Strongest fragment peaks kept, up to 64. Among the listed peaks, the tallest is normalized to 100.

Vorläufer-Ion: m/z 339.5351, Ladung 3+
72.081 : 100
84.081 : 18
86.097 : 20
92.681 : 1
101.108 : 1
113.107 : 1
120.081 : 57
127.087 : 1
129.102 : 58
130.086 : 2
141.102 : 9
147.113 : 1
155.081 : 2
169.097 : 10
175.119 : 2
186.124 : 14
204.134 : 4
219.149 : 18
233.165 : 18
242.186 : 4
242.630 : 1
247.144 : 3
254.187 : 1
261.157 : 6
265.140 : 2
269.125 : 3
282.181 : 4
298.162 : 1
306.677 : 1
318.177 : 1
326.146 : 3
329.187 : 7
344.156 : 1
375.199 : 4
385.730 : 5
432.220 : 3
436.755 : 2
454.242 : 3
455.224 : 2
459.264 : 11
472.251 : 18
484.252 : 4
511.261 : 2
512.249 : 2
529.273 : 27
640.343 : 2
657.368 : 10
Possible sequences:
1. VFIK[Carbamidomethyl]PGNGK - uncertain
Observed mass: 1015.583 Da
Identified fragments:
72.081 : 100 [immonium V]
84.081 : 18 [immonium K-17]
86.097 : 20 [immonium L/I]
92.681 : 1 [unassigned]
101.108 : 1 [immonium K]
113.107 : 1 [unassigned]
120.081 : 57 [immonium F]
127.087 : 1 [PG-28 internal]
129.102 : 58 [y1-18]
130.086 : 2 [y1-17]
141.102 : 9 [unassigned]
147.113 : 1 [y1]
155.081 : 2 [PG internal]
169.097 : 10 [unassigned]
175.119 : 2 [unassigned]
186.124 : 14 [y2-18]
204.134 : 4 [y2]
219.149 : 18 [a2]
233.165 : 18 [FI-28 internal]
242.186 : 4 [unassigned]
242.630 : 1 [unassigned]
247.144 : 3 [b2]
254.187 : 1 [unassigned]
261.157 : 6 [FI internal]
265.140 : 2 [unassigned]
269.125 : 3 [PGN internal]
282.181 : 4 [unassigned]
298.162 : 1 [unassigned]
306.677 : 1 [unassigned]
318.177 : 1 [y3]
326.146 : 3 [PGNG internal]
329.187 : 7 [y6^2+]
344.156 : 1 [unassigned]
375.199 : 4 [y4]
385.730 : 5 [y7^2+]
432.220 : 3 [unassigned]
436.755 : 2 [unassigned]
454.242 : 3 [K[Carbamidomethyl]PGN internal]
455.224 : 2 [y5-17]
459.264 : 11 [y8^2+]
472.251 : 18 [y5]
484.252 : 4 [unassigned]
511.261 : 2 [unassigned]
512.249 : 2 [unassigned]
529.273 : 27 [unassigned]
640.343 : 2 [y6-17]
657.368 : 10 [y6]

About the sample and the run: Conditions of this sample: method: data-dependent acquisition. Digested with trypsin. MS/MS fragmentation: HCD.